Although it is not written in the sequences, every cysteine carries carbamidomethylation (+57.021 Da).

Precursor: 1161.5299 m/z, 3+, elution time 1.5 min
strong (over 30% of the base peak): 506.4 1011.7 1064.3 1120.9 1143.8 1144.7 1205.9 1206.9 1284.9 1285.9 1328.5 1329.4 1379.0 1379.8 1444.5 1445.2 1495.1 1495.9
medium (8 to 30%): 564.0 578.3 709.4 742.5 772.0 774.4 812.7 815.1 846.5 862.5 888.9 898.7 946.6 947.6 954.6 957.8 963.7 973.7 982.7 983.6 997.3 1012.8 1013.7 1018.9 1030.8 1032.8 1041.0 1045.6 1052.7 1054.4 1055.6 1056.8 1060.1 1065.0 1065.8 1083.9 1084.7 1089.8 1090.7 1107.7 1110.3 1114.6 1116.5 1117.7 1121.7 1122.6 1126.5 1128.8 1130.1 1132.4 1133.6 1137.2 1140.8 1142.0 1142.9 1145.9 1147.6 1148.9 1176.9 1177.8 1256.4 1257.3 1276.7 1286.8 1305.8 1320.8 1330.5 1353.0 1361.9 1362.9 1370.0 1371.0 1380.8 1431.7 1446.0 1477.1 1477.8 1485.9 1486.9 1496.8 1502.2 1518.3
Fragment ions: 742.5 y7; 1011.7 y9; 506.4 y9²⁺; 1126.5 y10; 982.7 y17²⁺; 1064.3 y18²⁺; 1120.9 y19²⁺; 1205.9 y21²⁺; 1256.4 y22²⁺; 1284.9 y23²⁺; 1328.5 y24²⁺; 1379.0 y25²⁺; 1444.5 y26²⁺; 1495.1 y27²⁺; 1371.0 b24²⁺; 1012.8 y9 13C
Best candidate: SEFMTMTSGTGLLYSTFSHYDDIRPGEVGQR
Chance of being right: 99%
Runners-up: n/a
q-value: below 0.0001
Neutral mass: 3481.568 Da

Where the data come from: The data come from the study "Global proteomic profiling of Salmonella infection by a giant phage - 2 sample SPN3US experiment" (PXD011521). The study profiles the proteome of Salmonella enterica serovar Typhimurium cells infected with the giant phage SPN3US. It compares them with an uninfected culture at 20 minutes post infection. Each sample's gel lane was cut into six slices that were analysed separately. Cleaved with trypsin. MS instrument: LTQ Orbitrap Velos. Fragment tolerance: 0.5 m/z.